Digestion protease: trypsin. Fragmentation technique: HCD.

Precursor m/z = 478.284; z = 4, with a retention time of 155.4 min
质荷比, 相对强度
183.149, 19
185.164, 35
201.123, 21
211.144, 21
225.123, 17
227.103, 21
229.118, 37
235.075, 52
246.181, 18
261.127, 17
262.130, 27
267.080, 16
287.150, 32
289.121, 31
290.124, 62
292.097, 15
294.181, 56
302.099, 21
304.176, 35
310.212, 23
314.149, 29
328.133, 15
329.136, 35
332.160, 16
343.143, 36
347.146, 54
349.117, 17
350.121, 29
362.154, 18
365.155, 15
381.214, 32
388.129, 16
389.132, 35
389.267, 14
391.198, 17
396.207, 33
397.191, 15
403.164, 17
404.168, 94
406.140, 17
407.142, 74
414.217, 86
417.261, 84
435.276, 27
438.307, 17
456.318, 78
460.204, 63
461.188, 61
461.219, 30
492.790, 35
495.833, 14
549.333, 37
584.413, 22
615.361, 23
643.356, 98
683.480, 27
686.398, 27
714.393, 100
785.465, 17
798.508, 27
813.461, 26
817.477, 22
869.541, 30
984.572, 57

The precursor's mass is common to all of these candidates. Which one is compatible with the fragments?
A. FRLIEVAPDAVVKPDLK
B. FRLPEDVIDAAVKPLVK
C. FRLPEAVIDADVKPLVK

C

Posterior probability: 0.99
Marked peaks: 246.181: y2, 456.318: y4, 584.413: y5, 683.480: y6, 798.508: y7, 869.541: y8, 435.276: y8 2+, 984.572: y9, 492.790: y9 2+, 549.333: y10 2+, 304.176: b2, 417.261: b3, 643.356: b5, 714.393: b6, 813.461: b7, 438.307: y4-H2O, 287.150: b2-NH3, 389.267: a3, 615.361: a5, 686.398: a6, 785.465: a7, 302.099: internal DAD, 310.212: internal PLV